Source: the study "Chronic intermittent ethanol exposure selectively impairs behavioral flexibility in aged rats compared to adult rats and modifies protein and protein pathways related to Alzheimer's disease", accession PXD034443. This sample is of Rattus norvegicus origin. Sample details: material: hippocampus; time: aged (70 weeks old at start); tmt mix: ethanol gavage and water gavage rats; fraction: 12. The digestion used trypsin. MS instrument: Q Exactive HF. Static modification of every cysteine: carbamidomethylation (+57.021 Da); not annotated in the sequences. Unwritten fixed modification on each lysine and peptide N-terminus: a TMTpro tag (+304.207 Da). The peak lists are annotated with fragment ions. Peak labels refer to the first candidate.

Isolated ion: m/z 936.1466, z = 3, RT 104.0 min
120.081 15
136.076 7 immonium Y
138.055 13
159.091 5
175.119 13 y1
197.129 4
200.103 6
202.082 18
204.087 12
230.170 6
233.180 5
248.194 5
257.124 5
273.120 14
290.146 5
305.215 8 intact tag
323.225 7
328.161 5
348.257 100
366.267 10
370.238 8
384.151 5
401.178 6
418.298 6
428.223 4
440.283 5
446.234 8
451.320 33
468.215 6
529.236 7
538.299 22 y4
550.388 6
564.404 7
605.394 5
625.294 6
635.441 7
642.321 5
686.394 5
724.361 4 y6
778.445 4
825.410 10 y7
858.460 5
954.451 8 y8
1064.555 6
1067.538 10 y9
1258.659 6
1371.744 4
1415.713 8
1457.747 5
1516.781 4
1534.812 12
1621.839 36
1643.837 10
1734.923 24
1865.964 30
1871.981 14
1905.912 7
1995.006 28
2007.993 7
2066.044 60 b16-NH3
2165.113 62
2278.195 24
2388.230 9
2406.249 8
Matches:
1. SNAQQIVAEMLSYLETADYSIR - very likely, 90%
Mods: only the fixed ones
Precursor error: +0.0 ppm
Cleavages seen: 6 of 21
From protein: AP-2 complex subunit alpha-2 (Ap2a2, P18484)
Precursor neutral mass: 2805.418 Da